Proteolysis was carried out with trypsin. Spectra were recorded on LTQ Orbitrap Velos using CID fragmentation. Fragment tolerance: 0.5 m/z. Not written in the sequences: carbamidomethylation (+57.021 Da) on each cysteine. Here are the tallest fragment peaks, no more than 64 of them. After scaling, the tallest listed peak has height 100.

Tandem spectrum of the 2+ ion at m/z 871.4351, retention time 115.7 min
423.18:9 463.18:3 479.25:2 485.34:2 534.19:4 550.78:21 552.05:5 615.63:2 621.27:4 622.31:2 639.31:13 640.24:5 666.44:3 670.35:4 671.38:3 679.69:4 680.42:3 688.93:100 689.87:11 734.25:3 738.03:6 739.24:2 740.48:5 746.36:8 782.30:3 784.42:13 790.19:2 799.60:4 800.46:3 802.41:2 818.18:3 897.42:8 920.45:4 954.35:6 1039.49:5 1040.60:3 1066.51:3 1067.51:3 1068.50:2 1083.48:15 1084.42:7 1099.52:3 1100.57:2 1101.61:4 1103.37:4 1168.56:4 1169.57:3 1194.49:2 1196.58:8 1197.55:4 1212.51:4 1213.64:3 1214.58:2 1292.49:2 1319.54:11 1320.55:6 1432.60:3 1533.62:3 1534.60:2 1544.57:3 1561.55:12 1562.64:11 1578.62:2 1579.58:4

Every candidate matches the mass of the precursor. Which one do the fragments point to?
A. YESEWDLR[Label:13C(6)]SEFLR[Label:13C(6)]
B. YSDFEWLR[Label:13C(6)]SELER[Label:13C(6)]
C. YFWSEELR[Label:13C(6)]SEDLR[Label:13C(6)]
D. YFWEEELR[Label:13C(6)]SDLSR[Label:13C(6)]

It is B, YSDFEWLR[Label:13C(6)]SELER[Label:13C(6)].

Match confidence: 0.99
Fragment annotation:
  688.93 y10++
  550.78 y8++
  1083.48 y8-NH3
  784.42 y6-NH3
  639.31 y5
  1561.55 b12
  1562.64 b12 iso1
  1319.54 b10
  423.18 y3
  746.36 y11++
  897.42 y7-NH3
  1084.42 y8-NH3 iso1
  1320.55 b10 iso1
  640.24 y5 iso1
  1103.37 b8
  1212.51 y9-NH3
  621.27 y5-H2O
  534.19 y4-H2O
  1432.60 b11
  1544.57 b12-NH3
  1533.62 a12
  1213.64 y9-NH3 iso1
  1578.62 y12